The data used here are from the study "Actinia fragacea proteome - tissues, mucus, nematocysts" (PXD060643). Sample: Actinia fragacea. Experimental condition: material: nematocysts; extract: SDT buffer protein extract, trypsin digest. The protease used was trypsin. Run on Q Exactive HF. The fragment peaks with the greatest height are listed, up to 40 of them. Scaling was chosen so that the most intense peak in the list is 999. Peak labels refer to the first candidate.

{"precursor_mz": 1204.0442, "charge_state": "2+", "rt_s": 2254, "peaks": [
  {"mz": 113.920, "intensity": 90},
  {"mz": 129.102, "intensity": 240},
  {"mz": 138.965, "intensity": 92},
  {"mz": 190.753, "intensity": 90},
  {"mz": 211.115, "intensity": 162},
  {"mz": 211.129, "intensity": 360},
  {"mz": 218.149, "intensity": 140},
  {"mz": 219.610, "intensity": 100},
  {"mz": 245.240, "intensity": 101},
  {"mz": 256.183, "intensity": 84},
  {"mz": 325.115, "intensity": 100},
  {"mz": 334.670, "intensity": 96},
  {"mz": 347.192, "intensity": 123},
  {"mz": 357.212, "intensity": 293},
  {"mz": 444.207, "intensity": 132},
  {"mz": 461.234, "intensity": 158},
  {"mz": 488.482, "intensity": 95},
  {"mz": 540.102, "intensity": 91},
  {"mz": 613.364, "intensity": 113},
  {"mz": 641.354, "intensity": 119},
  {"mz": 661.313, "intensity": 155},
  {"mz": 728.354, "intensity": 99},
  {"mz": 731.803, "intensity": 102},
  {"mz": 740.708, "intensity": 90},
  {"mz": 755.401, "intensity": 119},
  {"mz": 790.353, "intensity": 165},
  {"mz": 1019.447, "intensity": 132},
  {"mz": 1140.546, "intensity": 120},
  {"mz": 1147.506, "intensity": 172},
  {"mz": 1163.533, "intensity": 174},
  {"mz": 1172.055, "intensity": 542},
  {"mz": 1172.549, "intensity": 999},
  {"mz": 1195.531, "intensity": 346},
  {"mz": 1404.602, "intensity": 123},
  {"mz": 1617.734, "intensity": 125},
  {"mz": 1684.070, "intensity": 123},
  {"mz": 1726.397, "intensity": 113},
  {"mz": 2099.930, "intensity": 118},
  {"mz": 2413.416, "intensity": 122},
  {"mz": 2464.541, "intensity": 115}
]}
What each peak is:
218.149,y2 +AK
347.192,y3 +E
461.234,y4 +N
661.313,y6 +AE
790.353,y7 +E
1147.506,y10 +ELD
1404.602,y12 +QE
357.212,b3 +KLD
641.354,b6 +GQV
755.401,b7 +N
1617.734,b14
129.102,y1-18
444.207,y4-17
613.364,a6
1195.531,precursor-17^2+
Possible peptides:
1. KLDGQVNTM[Oxidation]QEELDEAENEAK (fairly high, 90%)
Modifications: oxidation on M9 | Formula: C97H159N27O42S | Theoretical neutral mass: 2406.0857 Da | Precursor mass error: -4.9 ppm | Intensity explained: 37% | Bond coverage: 10 of 20 | Protein match: Myosin heavy chain, striated muscle-like isoform X1 (LOC116299520, A0A6P8IE54) | Order not fixed by the main ion series: K1-D3, G4-V6, T8-M9, Q10-E11, E12-D14, A16-E17, A20-K21